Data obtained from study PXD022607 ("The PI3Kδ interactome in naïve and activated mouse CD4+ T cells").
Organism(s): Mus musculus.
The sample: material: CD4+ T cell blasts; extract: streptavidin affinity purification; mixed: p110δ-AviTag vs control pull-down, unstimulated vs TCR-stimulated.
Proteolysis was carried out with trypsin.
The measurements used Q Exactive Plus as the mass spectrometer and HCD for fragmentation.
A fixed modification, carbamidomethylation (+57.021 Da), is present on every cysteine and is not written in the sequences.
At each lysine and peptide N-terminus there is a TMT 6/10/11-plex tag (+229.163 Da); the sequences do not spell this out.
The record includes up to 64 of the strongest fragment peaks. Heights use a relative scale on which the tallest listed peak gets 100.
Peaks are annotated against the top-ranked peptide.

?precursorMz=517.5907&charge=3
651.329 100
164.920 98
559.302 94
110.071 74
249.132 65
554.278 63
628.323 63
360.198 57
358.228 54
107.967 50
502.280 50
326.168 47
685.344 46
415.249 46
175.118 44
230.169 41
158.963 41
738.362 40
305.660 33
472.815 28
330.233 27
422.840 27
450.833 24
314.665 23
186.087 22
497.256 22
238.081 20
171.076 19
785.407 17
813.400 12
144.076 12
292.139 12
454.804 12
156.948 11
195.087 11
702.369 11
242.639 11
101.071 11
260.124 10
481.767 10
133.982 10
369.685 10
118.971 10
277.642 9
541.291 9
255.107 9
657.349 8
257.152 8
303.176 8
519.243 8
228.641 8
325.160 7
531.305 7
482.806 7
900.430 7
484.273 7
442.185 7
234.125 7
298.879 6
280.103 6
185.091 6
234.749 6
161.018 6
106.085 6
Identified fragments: none
Plausible peptides: no confident match
Measured neutral mass: 1549.750 Da